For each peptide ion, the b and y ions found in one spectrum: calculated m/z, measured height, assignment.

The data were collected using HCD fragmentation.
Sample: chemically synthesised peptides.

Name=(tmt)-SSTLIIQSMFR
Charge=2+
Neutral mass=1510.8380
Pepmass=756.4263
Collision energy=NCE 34
Peak m/z;norm. int.;Ion
175.119;54;y1+
317.202;38;b1+
322.187;9;y2+
404.234;21;b2+
453.228;6;y3+
505.282;25;b3+
540.260;13;y4+
618.366;59;b4+
668.318;16;y5+
731.450;100;b5+
781.403;31;y6+
844.534;43;b6+
894.487;20;y7+
972.593;17;b7+
1007.571;12;y8+
1059.625;12;b8+
1108.618;10;y9+
1190.665;5;b9+
1195.650;20;y10+
1337.734;6;b10+
END

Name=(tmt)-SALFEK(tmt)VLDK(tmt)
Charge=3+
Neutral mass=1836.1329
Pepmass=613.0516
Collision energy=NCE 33
Peak m/z;norm. int.;Ion
317.202;15;b1+
376.276;100;y1+
388.239;12;b2+
491.303;21;y2+
501.323;16;b3+
530.860;47;y5++
567.850;39;b6++
595.381;13;y6++
604.387;34;y3+
617.384;54;b7++
648.392;8;b4+
668.916;24;y7++
673.926;25;b8++
703.455;15;y4+
725.458;17;y8++
731.440;100;b9++
760.976;18;y9++
777.434;19;b5+
END

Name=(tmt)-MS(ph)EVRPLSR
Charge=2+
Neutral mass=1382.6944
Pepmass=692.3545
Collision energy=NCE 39
Peak m/z;norm. int.;Ion
175.119;94;y1+
262.151;10;y2+
361.211;100;b1+
364.232;14;y6++
472.288;74;y4+
727.457;19;y6+
END

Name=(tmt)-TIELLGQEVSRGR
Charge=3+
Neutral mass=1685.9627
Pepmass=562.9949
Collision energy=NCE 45
Peak m/z;norm. int.;Ion
175.119;13;y1+
232.140;11;y2+
238.140;2;y4++
287.675;8;y5++
331.218;24;b1+
352.196;1;y6++
388.242;1;y3+
416.225;4;y7++
444.302;29;b2+
444.736;4;y8++
475.274;3;y4+
501.278;3;y9++
557.820;4;y10++
573.345;100;b3+
574.342;27;y5+
622.341;2;y11++
678.883;2;y12++
703.385;3;y6+
756.933;1;b12++
799.513;6;b5+
831.443;1;y7+
856.534;5;b6+
888.465;7;y8+
1001.549;3;y9+
1114.633;2;y10+
END

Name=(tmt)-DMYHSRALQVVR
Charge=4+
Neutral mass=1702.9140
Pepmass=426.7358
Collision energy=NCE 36
Peak m/z;norm. int.;Ion
175.119;42;y1+
274.187;23;y2+
340.503;10;b6+++
345.197;79;b1+
355.881;23;y9+++
364.182;4;b7+++
373.256;28;y3+
388.684;4;b4++
401.876;3;b8+++
421.272;5;y7++
444.562;4;b9+++
464.788;100;y8++
476.238;75;b2+
501.314;12;y4+
510.250;6;b6++
533.317;62;y9++
545.769;8;b7++
602.311;9;b8++
614.398;4;y5+
614.849;14;y10++
639.301;38;b3+
666.340;11;b9++
680.369;2;y11++
685.436;11;y6+
END

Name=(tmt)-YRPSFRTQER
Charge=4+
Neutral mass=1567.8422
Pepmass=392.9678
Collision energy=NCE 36
Peak m/z;norm. int.;Ion
175.119;72;y1+
267.138;1;y4++
275.171;37;b2++
304.162;26;y2+
323.697;4;b3++
340.846;8;y8+++
345.188;8;y5++
346.201;7;b6+++
367.213;24;b4++
379.884;4;b7+++
392.879;4;y9+++
418.722;24;y6++
422.570;5;b8+++
432.220;25;y3+
440.748;14;b5++
462.238;59;y7++
465.584;17;b9+++
510.765;100;y8++
533.268;30;y4+
569.322;11;b7++
689.369;3;y5+
836.437;3;y6+
880.488;1;b5+
END

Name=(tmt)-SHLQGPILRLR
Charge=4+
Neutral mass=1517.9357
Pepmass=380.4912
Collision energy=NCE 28
Peak m/z;norm. int.;Ion
175.119;9;y1+
227.634;22;b2++
256.513;1;y6+++
279.198;1;y4++
284.176;5;b3++
288.203;4;y2+
317.202;11;b1+
318.207;1;y8+++
335.740;2;y5++
348.206;9;b4++
355.901;6;y9+++
376.716;13;b5++
384.266;15;y6++
401.588;2;y10+++
411.254;3;b9+++
412.777;89;y7++
425.243;3;b6++
454.261;83;b2+
476.806;100;y8++
481.785;4;b7++
533.348;29;y9++
557.388;1;y4+
567.345;9;b3+
END

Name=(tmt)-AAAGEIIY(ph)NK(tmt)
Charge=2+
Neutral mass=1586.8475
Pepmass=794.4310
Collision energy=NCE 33
Peak m/z;norm. int.;Ion
301.207;92;b1+
372.244;94;b2+
376.276;53;y1+
443.282;81;b3+
490.319;38;y2+
500.303;35;b4+
629.346;100;b5+
733.348;57;y3+
742.430;78;b6+
846.432;52;y4+
855.514;48;b7+
959.516;45;y5+
1088.559;8;y6+
1098.543;13;b8+
1145.581;39;y7+
1212.586;13;b9+
1216.618;29;y8+
1287.655;28;y9+
END

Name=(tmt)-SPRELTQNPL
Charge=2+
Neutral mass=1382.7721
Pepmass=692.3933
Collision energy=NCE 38
Peak m/z;norm. int.;Ion
229.155;100;y2+
317.202;16;b1+
343.198;8;y3+
406.745;3;b5++
457.269;6;b6++
521.298;28;b7++
534.296;2;y9++
578.320;80;b8++
626.846;19;b9++
699.399;3;b4+
812.483;2;b5+
913.530;6;b6+
970.532;2;y8+
1041.589;12;b7+
1067.584;9;y9+
1155.632;30;b8+
END

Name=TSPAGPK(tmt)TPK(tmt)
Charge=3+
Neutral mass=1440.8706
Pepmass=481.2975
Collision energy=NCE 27
Peak m/z;norm. int.;Ion
189.087;17;b2+
357.177;4;b4+
473.328;43;y2+
485.282;4;b8++
514.847;52;y5++
543.358;78;y6++
574.376;4;y3+
578.876;35;y7++
627.403;100;y8++
END

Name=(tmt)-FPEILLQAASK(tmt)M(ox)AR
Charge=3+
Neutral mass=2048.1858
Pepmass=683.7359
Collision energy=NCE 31
Peak m/z;norm. int.;Ion
175.119;11;y1+
377.239;78;b1+
603.334;11;b3+
716.418;22;b4+
829.502;33;b5+
836.984;100;y13++
837.481;78;y5+
938.044;11;b13++
942.586;11;b6+
END

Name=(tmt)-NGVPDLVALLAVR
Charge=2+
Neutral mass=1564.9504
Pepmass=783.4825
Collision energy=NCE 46
Peak m/z;norm. int.;Ion
175.119;50;y1+
274.187;8;y2+
344.213;47;b1+
345.224;11;y3+
401.235;100;b2+
458.309;8;y4+
500.303;58;b3+
571.393;6;y5+
642.430;7;y6+
712.383;68;b5+
741.498;5;y7+
825.467;48;b6+
854.582;42;y8+
924.535;12;b7+
969.609;3;y9+
995.572;14;b8+
1066.662;21;y10+
1108.656;2;b9+
1165.730;1;y11+
1222.752;4;y12+
END